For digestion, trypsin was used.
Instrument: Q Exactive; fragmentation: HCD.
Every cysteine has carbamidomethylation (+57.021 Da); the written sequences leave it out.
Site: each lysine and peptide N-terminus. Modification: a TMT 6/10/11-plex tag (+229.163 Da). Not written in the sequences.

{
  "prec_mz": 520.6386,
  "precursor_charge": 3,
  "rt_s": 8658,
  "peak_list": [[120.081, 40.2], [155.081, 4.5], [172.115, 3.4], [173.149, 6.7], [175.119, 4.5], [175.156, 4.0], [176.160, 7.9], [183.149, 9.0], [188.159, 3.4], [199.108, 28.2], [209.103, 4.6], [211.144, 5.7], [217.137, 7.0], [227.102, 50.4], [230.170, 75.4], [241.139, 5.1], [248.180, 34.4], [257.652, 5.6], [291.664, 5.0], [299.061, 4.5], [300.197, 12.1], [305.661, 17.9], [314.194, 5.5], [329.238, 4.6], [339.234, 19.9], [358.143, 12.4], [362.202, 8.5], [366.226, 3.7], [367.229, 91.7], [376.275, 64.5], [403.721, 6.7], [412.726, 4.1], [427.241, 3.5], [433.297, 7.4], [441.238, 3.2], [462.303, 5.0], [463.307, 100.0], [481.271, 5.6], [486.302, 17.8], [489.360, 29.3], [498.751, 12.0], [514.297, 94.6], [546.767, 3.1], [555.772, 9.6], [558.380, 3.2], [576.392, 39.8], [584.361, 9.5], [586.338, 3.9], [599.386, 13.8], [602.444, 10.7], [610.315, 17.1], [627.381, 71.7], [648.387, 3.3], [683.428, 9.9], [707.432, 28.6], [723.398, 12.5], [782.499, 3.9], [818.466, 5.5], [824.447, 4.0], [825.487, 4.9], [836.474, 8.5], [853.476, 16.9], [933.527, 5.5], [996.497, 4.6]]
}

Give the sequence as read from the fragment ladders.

The neutral mass calculated from the precursor m/z 520.6386 and charge 3+ is 1558.894 Da.

y ladder, read from the C-terminal end, beginning with water plus a proton (19.018):
y1 376.275: +357.257 = K(+229.16)
y2 463.307: +87.032 = S
y3 576.392: +113.085 = L/I
y4 707.432: +131.040 = M
y5 836.474: +129.042 = E
y6 933.527: +97.053 = P
Remaining mass between the last y ion and MH+: 626.37 = a gap that this step does not resolve

b fragments, read from the N-terminus, starting with one proton (1.007):
b1 367.229: +366.222 = H with the terminal +229.16
b2 514.297: +147.068 = F
b3 627.381: +113.084 = L/I
b5 853.476: +226.095 = a gap that may be E + P (this step gives no order)

The match is HFLPEMLSK (calculated mass 1558.895 Da). The mass differences alone cannot distinguish L from I.

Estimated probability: 0.99
Peak assignments: imm(F) at 120.08; int(LP-CO) at 183.15; int(PE-CO) at 199.11; int(LP) at 211.14; int(PE) at 227.10; intact tag at 230.17; b2++ at 257.65; b3++ at 314.19; a1 at 339.23; int(PEM) at 358.14; b1 at 367.23; y1 at 376.28; b5++ at 427.24; y2 at 463.31; a2 at 486.30; b2 at 514.30; y3-H2O at 558.38; y3 at 576.39; a3 at 599.39; b3 at 627.38; y4 at 707.43; y5-H2O at 818.47; a5 at 825.49; y5 at 836.47; b5 at 853.48; y6 at 933.53